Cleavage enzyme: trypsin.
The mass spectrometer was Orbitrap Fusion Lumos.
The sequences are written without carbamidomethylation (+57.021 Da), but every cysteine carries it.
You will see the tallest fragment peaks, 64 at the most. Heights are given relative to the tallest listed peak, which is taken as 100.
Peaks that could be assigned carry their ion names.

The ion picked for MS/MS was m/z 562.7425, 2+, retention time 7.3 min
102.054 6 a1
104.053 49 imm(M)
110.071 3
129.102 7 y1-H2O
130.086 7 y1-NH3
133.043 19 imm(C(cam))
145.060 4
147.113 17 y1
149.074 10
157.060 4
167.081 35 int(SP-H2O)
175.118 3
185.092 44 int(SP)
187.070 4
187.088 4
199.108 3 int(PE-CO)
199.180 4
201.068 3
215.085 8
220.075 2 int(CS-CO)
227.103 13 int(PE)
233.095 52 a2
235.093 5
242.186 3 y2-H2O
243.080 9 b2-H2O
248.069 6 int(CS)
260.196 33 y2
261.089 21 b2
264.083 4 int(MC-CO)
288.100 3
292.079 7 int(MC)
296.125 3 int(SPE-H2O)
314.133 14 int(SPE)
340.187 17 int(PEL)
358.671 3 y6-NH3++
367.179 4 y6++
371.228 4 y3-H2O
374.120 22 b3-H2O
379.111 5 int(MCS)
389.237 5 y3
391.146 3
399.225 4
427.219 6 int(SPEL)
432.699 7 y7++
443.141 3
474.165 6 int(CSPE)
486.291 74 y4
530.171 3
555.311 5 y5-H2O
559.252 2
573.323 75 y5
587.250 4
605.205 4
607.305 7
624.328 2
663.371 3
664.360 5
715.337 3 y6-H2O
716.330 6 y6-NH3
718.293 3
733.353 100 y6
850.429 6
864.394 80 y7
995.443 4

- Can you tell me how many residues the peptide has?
  The peptide is 9 residues long.

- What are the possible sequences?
  EMMCSPELK 99%